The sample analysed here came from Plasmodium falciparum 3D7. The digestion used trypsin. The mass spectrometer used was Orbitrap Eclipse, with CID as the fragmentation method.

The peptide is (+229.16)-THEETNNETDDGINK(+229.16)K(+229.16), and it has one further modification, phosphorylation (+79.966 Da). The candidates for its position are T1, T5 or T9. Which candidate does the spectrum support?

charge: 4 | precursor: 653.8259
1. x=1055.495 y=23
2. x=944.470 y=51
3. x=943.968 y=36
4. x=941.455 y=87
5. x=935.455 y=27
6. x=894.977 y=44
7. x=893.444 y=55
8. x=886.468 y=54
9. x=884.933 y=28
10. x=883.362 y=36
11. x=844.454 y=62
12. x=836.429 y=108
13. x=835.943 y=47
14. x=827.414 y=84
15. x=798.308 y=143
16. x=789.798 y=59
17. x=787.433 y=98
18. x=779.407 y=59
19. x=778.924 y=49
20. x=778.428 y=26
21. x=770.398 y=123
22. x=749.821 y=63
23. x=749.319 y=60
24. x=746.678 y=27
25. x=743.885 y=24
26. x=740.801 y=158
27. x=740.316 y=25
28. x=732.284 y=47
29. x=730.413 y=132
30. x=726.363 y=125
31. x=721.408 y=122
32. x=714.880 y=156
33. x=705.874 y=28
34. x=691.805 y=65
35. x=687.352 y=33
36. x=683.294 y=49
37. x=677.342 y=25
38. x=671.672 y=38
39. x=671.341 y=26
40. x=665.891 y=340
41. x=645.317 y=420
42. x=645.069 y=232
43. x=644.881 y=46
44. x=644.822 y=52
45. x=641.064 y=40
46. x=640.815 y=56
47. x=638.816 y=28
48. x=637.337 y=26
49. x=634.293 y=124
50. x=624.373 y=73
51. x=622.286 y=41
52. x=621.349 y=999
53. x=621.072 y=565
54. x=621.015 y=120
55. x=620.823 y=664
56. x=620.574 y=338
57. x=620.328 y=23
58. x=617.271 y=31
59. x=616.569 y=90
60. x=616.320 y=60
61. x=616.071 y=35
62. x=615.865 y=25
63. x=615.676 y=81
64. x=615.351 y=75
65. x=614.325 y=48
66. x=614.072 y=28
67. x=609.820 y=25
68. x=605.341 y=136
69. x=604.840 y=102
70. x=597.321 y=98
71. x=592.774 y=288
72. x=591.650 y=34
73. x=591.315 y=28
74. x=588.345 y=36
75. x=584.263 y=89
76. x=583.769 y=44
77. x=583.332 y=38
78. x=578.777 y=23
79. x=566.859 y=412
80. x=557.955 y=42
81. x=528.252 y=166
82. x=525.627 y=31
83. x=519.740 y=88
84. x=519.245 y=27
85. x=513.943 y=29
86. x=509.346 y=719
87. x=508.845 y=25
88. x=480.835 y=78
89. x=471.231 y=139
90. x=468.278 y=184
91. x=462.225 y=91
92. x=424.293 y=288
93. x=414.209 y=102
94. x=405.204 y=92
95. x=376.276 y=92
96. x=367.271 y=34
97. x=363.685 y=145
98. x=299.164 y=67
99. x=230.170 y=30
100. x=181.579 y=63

The modified residue is T9: (+229.16)-THEETNNET(+79.97)DDGINK(+229.16)K(+229.16). A fit to b7++ at 528.252, b8++ at 592.774 and y8++ at 714.880 is obtained with T9 and not with T5. b2 at 468.278, b7++ at 528.252 and b8++ at 592.774: consistent with T9, not with T1.

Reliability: 99%
Peaks accounted for: tag ion 230.170, b3++ 299.164, b4++ 363.685, y2++ 367.271, y1 376.276, b5-H2O++ 405.204, b5++ 414.209, y3++ 424.293, b6-H2O++ 462.225, b2 468.278, b6++ 471.231, y4++ 480.835, y5++ 509.346, b7-H2O++ 519.245, b7-NH3++ 519.740, b7++ 528.252, y10+++ 557.955, y6++ 566.859, b8-H2O++ 583.769, b8-NH3++ 584.263, b8++ 592.774, b3 597.321, y7-NH3++ 615.865, y7++ 624.373, b9-H3PO4++ 634.293, y8-H3PO4++ 665.891, b10-H3PO4++ 691.805, y8-H2O++ 705.874, y8++ 714.880, b4 726.363, y9-H3PO4++ 730.413, b10-NH3++ 732.284, b10++ 740.801, b11-H3PO4++ 749.319, b11-H3PO4++ 13C 749.821, y9-H2O++ 770.398, y9++ 779.407, y10-H3PO4++ 787.433, b11-NH3++ 789.798, b11++ 798.308, b5 827.414, y10++ 836.429, y11-H3PO4++ 844.454, b13++ 883.362, y11-NH3++ 884.933, y11++ 893.444, y12-H3PO4++ 894.977, y12-NH3++ 935.455, b6 941.455, y12++ 943.968, y12++ 13C 944.470, b7 1055.495